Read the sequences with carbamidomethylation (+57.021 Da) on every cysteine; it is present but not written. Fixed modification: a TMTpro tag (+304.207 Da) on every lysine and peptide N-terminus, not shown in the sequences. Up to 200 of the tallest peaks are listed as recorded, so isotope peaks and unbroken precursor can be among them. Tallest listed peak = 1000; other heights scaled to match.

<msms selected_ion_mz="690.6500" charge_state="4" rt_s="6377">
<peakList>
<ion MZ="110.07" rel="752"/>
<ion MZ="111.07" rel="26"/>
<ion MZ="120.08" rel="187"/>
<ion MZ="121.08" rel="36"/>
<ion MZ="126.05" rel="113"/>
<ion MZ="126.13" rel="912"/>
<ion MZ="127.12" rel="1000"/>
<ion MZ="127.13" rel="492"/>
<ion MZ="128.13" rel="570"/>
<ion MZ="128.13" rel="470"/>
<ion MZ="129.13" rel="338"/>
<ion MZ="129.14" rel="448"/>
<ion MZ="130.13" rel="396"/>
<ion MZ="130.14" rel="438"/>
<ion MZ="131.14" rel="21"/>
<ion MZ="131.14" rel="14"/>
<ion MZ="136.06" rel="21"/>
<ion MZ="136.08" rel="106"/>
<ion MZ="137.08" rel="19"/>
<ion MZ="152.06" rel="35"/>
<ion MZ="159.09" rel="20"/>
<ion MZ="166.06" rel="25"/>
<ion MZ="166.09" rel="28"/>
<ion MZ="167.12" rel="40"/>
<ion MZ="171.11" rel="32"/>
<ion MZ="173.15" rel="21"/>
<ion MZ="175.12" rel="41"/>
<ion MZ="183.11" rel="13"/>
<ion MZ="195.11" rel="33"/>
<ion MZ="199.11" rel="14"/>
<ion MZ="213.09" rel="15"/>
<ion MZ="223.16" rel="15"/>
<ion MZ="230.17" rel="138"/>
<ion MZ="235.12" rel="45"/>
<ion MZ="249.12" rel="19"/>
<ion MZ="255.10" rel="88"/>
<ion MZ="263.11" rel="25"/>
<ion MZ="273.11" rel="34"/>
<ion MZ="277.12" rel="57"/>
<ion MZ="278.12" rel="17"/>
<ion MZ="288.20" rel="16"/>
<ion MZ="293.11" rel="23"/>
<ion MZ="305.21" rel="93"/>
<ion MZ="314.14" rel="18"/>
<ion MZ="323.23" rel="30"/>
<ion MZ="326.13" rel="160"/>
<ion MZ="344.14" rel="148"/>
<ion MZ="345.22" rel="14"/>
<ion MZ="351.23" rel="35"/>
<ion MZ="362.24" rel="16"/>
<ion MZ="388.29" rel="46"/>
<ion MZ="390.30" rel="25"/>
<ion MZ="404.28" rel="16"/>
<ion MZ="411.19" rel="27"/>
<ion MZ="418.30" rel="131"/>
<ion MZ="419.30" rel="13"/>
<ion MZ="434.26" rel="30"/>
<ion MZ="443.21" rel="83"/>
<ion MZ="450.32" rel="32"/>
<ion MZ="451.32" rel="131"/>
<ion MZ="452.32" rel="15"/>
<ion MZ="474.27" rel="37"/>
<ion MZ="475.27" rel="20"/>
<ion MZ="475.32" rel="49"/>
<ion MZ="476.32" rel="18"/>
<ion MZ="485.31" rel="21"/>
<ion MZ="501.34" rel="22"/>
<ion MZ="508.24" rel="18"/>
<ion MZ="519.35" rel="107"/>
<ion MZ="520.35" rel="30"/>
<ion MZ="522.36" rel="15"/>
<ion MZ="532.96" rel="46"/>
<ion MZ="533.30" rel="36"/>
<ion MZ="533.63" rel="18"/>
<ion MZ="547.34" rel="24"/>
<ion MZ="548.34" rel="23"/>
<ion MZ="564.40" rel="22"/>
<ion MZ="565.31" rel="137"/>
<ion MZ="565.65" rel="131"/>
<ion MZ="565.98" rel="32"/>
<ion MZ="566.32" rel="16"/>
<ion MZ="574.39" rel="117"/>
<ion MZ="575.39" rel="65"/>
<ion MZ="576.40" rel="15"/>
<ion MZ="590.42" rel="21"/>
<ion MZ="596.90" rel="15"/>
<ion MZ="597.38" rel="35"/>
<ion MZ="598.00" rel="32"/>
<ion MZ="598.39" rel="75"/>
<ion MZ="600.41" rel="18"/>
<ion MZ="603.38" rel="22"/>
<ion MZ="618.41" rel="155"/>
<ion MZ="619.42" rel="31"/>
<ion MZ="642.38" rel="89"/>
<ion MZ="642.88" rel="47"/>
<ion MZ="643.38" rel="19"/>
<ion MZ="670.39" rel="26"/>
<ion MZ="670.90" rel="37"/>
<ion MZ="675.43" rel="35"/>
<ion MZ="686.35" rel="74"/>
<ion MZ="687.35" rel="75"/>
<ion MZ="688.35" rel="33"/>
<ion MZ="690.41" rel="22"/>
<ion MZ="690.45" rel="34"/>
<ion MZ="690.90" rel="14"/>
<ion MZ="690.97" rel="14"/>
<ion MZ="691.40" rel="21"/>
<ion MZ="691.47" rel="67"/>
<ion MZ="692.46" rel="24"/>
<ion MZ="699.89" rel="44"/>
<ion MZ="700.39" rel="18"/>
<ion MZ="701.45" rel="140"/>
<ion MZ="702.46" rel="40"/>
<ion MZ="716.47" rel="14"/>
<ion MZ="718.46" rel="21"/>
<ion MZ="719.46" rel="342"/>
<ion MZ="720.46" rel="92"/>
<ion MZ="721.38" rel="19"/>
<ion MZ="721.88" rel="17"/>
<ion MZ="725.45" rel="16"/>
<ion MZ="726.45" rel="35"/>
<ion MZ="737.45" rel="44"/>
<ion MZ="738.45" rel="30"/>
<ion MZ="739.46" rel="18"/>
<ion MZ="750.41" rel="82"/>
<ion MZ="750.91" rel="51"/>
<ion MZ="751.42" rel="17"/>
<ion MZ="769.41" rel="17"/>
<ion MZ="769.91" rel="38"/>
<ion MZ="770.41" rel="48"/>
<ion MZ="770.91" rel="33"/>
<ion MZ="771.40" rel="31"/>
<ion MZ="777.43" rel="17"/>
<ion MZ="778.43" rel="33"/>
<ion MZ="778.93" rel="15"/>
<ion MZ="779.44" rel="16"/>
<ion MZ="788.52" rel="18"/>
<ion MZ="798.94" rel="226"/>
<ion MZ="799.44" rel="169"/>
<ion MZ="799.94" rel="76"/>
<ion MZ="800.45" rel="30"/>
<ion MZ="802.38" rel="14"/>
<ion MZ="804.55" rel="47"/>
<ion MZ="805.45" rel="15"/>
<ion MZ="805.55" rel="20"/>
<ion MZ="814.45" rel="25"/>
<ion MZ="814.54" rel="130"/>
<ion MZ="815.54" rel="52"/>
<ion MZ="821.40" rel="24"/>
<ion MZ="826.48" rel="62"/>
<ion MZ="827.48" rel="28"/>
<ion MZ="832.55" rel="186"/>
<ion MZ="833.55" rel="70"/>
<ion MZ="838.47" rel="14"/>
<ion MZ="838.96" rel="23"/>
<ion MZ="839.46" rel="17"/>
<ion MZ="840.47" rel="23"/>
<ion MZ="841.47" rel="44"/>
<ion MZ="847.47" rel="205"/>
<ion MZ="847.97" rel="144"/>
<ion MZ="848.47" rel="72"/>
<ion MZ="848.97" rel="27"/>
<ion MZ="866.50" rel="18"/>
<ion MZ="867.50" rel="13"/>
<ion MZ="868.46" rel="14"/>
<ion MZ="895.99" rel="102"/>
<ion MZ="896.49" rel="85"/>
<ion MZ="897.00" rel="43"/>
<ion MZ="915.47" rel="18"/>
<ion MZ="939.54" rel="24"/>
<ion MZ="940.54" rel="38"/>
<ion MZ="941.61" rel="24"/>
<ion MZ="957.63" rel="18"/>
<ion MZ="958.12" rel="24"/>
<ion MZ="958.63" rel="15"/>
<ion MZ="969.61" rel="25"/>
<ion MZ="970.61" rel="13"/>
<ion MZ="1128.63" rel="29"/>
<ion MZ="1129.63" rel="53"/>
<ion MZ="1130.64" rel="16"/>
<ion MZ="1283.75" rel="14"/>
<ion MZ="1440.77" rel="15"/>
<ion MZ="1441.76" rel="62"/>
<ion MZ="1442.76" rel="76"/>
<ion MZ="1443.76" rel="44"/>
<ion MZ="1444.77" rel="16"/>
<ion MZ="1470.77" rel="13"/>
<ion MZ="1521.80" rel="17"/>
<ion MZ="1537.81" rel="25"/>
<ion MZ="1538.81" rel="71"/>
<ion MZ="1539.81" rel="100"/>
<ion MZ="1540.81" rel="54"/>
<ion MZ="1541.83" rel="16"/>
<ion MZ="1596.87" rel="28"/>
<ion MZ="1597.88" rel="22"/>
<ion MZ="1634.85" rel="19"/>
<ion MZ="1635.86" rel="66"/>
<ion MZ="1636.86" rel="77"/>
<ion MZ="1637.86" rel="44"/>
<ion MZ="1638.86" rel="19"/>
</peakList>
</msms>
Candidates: {"LTVTLHPPPTDSTLRPMFK": "high"}
Matched intensity: 72% | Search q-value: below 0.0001 | Protein match: Titin (TTN, Q8WZ42) | Residues: 32707-32725 | Measured neutral mass: 2758.571 Da
Fragment matches:
451.32: y1
598.39: y2
826.48: y4
1283.75: y8
642.38: y8 2+
699.89: y9 2+
750.41: y10 2+
1596.87: y11
798.94: y11 2+
532.96: y11 3+
847.47: y12 2+
565.31: y12 3+
895.99: y13 2+
418.30: b1
519.35: b2
618.41: b3
719.46: b4
832.55: b5
969.61: b6
485.31: b6 2+
838.47: y12-H2O 2+
838.96: y12-NH3 2+
501.34: b2-H2O
600.41: b3-H2O
701.45: b4-H2O
814.54: b5-H2O
390.30: a1
590.42: a3
691.47: a4
804.55: a5
941.61: a6
167.12: PP-CO internal
171.11: PT-CO internal
195.11: PP internal
199.11: PT internal
235.12: HP internal
314.14: PTD internal
411.19: PPTD internal
508.24: PPPTD internal
110.07: H immonium
120.08: F immonium
305.21: intact tag
126.13: reporter ion
127.12: reporter ion
127.13: reporter ion
128.13: reporter ion
128.13: reporter ion
129.13: reporter ion
129.14: reporter ion
130.13: reporter ion
130.14: reporter ion
131.14: reporter ion
131.14: reporter ion
111.07: H immonium iso1
121.08: F immonium iso1
419.30: b1 iso1
452.32: y1 iso1
520.35: b2 iso1
533.30: y11 3+ iso1
533.63: y11 3+ iso2
565.65: y12 3+ iso1
565.98: y12 3+ iso2
566.32: y12 3+ iso3
619.42: b3 iso1
642.88: y8 2+ iso1
643.38: y8 2+ iso2
700.39: y9 2+ iso1
702.46: b4-H2O iso1
720.46: b4 iso1
750.91: y10 2+ iso1
751.42: y10 2+ iso2
799.44: y11 2+ iso1
799.94: y11 2+ iso2
800.45: y11 2+ iso3
805.55: a5 iso1
815.54: b5-H2O iso1
827.48: y4 iso1
833.55: b5 iso1
839.46: y12-NH3 2+ iso1
847.97: y12 2+ iso1
848.47: y12 2+ iso2
848.97: y12 2+ iso3
896.49: y13 2+ iso1
897.00: y13 2+ iso2
970.61: b6 iso1
1597.88: y11 iso1

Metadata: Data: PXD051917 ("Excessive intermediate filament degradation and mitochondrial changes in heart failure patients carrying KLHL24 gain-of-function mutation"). The sample was sourced from Homo sapiens. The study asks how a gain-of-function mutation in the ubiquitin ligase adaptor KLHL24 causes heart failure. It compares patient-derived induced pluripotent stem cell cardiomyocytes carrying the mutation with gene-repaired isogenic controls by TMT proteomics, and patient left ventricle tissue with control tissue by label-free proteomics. Protease for the digest: trypsin. Instrument = Orbitrap Exploris 480; fragmentation = HCD.